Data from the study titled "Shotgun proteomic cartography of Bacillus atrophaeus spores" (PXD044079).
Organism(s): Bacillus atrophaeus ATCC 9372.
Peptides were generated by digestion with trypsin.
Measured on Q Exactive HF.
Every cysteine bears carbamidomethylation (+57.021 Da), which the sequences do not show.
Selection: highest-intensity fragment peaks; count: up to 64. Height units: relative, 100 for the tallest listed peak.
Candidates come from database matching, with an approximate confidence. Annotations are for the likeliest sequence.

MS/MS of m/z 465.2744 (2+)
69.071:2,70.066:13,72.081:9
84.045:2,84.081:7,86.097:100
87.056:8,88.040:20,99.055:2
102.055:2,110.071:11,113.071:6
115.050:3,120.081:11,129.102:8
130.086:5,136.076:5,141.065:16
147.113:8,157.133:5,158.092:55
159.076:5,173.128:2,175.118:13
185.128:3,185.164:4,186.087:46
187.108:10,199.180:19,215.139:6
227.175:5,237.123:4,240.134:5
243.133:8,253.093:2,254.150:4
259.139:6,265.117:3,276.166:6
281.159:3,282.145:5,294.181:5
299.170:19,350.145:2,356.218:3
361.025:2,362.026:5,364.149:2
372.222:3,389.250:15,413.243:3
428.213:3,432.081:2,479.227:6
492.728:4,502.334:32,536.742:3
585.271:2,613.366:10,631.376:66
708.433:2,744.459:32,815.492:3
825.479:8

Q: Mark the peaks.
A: 175.118 y1; 276.166 y2; 389.250 y3; 502.334 y4; 631.376 y5; 744.459 y6; 815.492 y7; 186.087 b2; 299.170 b3; 428.213 b4; 259.139 y2-NH3; 372.222 y3-NH3; 613.366 y5-H2O; 281.159 b3-H2O; 282.145 b3-NH3; 87.056 a1; 158.092 a2; 157.133 internal AI-CO; 185.128 internal AI; 199.180 internal LL-CO; 215.139 internal LT; 227.175 internal LL; 243.133 internal IE; 356.218 internal IEL; 84.045 Imm-E-H2O; 86.097 Imm-L/I; 102.055 Imm-E

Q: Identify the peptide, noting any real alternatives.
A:
1) NAIELLTR, 99%